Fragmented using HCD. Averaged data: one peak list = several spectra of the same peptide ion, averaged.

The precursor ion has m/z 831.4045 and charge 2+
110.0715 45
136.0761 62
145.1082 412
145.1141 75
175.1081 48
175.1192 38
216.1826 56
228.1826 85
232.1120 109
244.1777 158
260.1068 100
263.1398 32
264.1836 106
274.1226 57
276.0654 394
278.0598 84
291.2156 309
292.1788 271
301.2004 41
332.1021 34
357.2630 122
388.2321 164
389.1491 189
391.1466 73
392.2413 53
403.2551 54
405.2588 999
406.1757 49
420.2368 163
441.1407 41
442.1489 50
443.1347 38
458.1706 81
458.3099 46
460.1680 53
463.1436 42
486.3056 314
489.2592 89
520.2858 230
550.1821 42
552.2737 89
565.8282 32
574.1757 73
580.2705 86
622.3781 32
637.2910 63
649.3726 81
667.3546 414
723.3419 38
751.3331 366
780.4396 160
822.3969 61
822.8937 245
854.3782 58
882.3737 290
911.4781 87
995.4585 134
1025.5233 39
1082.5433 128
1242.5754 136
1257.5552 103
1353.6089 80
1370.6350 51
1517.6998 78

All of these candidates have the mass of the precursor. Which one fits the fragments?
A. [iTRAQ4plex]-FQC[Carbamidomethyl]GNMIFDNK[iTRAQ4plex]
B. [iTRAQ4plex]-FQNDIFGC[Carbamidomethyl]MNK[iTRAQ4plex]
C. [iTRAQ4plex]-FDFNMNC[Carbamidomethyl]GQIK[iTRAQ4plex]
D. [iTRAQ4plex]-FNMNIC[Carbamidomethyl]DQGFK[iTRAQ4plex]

Answer: A
How many b and y ions does each candidate match? 18 for A, 7 for B, 3 for C and 3 for D.

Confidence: 0.99
Peak assignments:
intact tag 145.11
a1 264.18
y1 291.22
b1 292.18
int C[Carbamidomethyl]GN 332.10
y2-NH3 388.23
a2 392.24
y2 405.26
b2 420.24
int QC[Carbamidomethyl]GN 460.17
int C[Carbamidomethyl]GNM 463.14
y3 520.29
a3 552.27
b3 580.27
b4 637.29
y4 667.35
a5 723.34
b5 751.33
y5 780.44
precursor-H2O++ 822.40
precursor-NH3++ 822.89
a6 854.38
b6 882.37
y6 911.48
b7 995.46
y7 1025.52
y8 1082.54
y9 1242.58
b9 1257.56
y10 1370.64